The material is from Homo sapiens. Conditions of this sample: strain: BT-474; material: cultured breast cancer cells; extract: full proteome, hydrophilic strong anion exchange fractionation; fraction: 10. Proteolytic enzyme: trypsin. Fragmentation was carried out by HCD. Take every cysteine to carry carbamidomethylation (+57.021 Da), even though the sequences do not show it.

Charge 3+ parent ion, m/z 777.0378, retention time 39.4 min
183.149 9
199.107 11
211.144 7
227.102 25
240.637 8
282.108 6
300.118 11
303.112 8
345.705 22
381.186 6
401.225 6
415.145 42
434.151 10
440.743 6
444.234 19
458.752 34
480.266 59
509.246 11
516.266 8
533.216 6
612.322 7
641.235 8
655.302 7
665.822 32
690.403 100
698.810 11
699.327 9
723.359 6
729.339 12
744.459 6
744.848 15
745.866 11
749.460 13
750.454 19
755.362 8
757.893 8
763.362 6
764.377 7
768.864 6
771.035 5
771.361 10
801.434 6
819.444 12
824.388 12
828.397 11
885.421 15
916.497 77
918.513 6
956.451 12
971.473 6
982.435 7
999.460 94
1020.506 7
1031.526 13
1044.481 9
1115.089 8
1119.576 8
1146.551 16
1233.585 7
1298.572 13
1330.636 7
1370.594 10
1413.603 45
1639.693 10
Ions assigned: 183.15 -> int PL-CO, 199.11 -> int PE-CO, 211.14 -> int PL, 227.10 -> int PE, 240.64 -> y4^2, 282.11 -> int PSD-H2O, 300.12 -> int PSD, 345.71 -> y6^2, 401.23 -> y7-H2O^2, 415.15 -> int PSDD, 444.23 -> b3, 458.75 -> y8^2, 480.27 -> y4, 516.27 -> y9^2, 612.32 -> b5, 641.24 -> int PSDDPE, 665.82 -> y12^2, 690.40 -> y6, 771.04 -> p-H2O^3, 771.36 -> p-NH3^3, 801.43 -> y7-H2O, 819.44 -> y7, 828.40 -> b7, 885.42 -> b8, 916.50 -> y8, 971.47 -> a9, 982.44 -> b9-NH3, 999.46 -> b9, 1031.53 -> y9, 1146.55 -> y10, 1233.59 -> y11, 1298.57 -> b12, 1330.64 -> y12, 1413.60 -> b13, 1639.69 -> b15
Interpretation: [Carbamyl]-PFRPASEGNPSDDPEPLPAHR (firm)
Modifications: carbamylation on the N-terminus | Theoretical neutral mass: 2328.0883 Da | Error: +1.4 ppm | Matched intensity: 75% | Bonds covered: 12 of 20 | Species: Homo sapiens | Precursor neutral mass: 2328.092 Da | Order not fixed by the main ion series: P1-R3, P4-A5, S6-E7, P16-L17, P18-R21